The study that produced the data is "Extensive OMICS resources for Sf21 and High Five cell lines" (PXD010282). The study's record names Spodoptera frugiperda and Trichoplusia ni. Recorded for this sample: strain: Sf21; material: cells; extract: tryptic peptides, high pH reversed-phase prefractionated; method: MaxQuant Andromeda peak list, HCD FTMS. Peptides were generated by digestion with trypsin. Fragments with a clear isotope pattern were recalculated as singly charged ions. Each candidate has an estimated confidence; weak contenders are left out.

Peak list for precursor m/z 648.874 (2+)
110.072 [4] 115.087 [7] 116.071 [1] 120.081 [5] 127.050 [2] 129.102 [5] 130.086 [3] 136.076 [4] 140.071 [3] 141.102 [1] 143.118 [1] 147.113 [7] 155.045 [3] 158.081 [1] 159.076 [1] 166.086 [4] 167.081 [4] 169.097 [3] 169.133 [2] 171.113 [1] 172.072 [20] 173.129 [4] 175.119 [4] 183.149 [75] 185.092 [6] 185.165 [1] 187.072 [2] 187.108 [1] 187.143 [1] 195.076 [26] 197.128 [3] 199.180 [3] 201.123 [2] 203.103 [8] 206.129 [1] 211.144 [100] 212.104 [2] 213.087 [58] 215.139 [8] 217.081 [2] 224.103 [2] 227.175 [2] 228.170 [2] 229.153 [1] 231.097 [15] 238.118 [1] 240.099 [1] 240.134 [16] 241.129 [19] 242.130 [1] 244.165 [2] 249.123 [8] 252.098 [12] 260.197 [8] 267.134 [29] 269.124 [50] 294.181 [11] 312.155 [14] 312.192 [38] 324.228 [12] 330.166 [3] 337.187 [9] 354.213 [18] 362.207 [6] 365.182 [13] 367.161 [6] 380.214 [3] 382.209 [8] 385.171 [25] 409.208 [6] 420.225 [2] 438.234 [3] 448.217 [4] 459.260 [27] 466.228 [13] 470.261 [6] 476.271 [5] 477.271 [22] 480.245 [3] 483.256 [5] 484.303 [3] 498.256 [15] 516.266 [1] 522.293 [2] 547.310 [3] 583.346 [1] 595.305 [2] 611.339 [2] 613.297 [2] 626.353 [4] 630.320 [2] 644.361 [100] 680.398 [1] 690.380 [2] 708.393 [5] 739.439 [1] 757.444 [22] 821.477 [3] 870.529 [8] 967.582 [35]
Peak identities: y1-H2O = 129.102, y1-NH3 = 130.086, y1 = 147.113, a2 = 203.103, b2-H2O = 213.087, b2 = 231.097, y2 = 260.197, b3-H2O = 312.155, int(PLI) = 324.228, b3 = 330.166, int(PASE) = 385.171, b4-H2O = 409.208, y4 = 476.271, int(PASEI) = 498.256, b5-H2O = 522.293, y5 = 547.310, y6-H2O = 626.353, y6 = 644.361, y7-H2O = 739.439, y7 = 757.444, b8 = 821.477, y8 = 870.529, y9 = 967.582
Match: ETVPLIPASEIK
P(correct): 99%
Runners-up: none close
Monoisotopic mass: 1295.7337 Da | Explained intensity: 35% | Precursor neutral mass: 1295.733 Da | Residues whose order the peaks leave open: E1-T2, S9-E10